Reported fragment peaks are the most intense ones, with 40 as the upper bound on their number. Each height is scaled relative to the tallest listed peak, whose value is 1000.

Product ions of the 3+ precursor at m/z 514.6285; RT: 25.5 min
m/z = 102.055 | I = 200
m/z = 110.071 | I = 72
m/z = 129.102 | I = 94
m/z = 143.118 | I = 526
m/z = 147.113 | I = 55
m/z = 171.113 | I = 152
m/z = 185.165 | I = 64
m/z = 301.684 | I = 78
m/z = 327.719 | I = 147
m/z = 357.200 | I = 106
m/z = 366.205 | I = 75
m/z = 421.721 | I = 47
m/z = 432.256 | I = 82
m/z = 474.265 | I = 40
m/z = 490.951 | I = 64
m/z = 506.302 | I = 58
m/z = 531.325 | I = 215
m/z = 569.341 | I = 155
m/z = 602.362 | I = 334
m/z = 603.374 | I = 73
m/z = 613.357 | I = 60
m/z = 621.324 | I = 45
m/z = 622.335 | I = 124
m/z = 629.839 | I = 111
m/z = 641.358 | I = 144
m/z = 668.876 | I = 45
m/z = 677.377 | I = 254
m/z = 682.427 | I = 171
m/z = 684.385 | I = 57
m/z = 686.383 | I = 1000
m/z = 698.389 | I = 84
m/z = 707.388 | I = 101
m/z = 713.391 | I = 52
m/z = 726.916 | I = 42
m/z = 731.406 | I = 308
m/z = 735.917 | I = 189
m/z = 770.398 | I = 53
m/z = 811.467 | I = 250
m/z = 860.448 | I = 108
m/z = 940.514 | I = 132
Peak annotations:
mz,ion
102.055,immonium E
129.102,y1-H2O
143.118,a2
147.113,y1
171.113,b2
301.684,y5(2+)
357.200,y6-H2O(2+)
366.205,y6(2+)
421.721,y7-H2O(2+)
432.256,y3
490.951,y12(3+)
531.325,y4
569.341,b5
602.362,y5
621.324,y10-NH3(2+)
629.839,y10(2+)
677.377,y11-H2O(2+)
682.427,b6
686.383,y11(2+)
698.389,b12(2+)
713.391,y6-H2O
726.916,y12-H2O(2+)
731.406,y6
735.917,y12(2+)
811.467,b7
860.448,y7
940.514,b8
ID: AVIRELEEAVREK
Estimated confidence: 99%
Formula: C66H116N20O22
Calculated mass: 1540.8573 Da
Precursor error: +4.1 ppm
Share of listed intensity explained: 83%
Bond coverage: 10 of 12
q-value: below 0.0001
Source protein: Ribosomal silencing factor RsfS (rsfS, B2UMY0)
Position in protein: 53-65

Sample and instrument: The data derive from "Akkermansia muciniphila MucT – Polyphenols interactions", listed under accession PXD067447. Sample source (organism): Akkermansia muciniphila ATCC BAA-835. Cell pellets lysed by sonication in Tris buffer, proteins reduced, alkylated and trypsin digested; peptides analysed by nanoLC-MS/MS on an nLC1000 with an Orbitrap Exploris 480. Recorded for this sample: strain: MucT (ATCC BAA-835); material: cells; medium: basal medium; treatment: vehicle control; time: 21 h. Proteins were proteolysed with trypsin. Which instrument and fragmentation? Orbitrap Exploris 480 and HCD.